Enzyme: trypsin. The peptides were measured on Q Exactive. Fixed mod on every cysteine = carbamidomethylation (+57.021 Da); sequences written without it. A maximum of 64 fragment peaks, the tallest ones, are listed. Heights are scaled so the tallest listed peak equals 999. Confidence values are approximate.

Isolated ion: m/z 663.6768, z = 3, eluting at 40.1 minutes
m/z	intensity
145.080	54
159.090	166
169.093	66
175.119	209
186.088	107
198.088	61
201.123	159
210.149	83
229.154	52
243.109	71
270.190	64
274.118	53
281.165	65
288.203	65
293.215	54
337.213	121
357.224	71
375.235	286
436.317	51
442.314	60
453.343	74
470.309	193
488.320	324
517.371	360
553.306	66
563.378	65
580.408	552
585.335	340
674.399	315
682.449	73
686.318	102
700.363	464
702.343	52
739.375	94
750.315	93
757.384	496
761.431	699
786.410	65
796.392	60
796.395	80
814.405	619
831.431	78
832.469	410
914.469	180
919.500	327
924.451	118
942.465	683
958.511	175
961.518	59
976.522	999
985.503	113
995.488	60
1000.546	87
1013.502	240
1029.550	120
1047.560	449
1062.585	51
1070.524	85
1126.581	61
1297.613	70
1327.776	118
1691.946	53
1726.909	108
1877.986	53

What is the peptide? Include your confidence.
RLSIDDGGQAGSASWISIR
P(correct): 99%

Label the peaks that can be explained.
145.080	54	n/a
159.090	166	immonium W
169.093	66	n/a
175.119	209	y1
186.088	107	internal GQ
198.088	61	n/a
201.123	159	internal LS
210.149	83	n/a
229.154	52	n/a
243.109	71	internal GGQ
270.190	64	b2
274.118	53	internal SW
281.165	65	n/a
288.203	65	y2
293.215	54	n/a
337.213	121	n/a
357.224	71	b3
375.235	286	y3
436.317	51	n/a
442.314	60	a4
453.343	74	n/a
470.309	193	b4
488.320	324	y4
517.371	360	n/a
553.306	66	n/a
563.378	65	n/a
580.408	552	n/a
585.335	340	b5
674.399	315	y5
682.449	73	n/a
686.318	102	n/a
700.363	464	b6
702.343	52	n/a
739.375	94	b7-18
750.315	93	n/a
757.384	496	b7
761.431	699	y6
786.410	65	a8
796.392	60	n/a
796.395	80	b8-18
814.405	619	b8
831.431	78	n/a
832.469	410	y7
914.469	180	a9
919.500	327	y8
924.451	118	b9-18
942.465	683	b9
958.511	175	y9-18
961.518	59	n/a
976.522	999	y9
985.503	113	a10
995.488	60	b10-18
1000.546	87	n/a
1013.502	240	b10
1029.550	120	y10-18
1047.560	449	y10
1062.585	51	n/a
1070.524	85	b11
1126.581	61	n/a
1297.613	70	b14-18
1327.776	118	n/a
1691.946	53	n/a
1726.909	108	n/a
1877.986	53	n/a

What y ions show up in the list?
y1, y2, y3, y4, y5, y6, y7, y8, y9 and y10.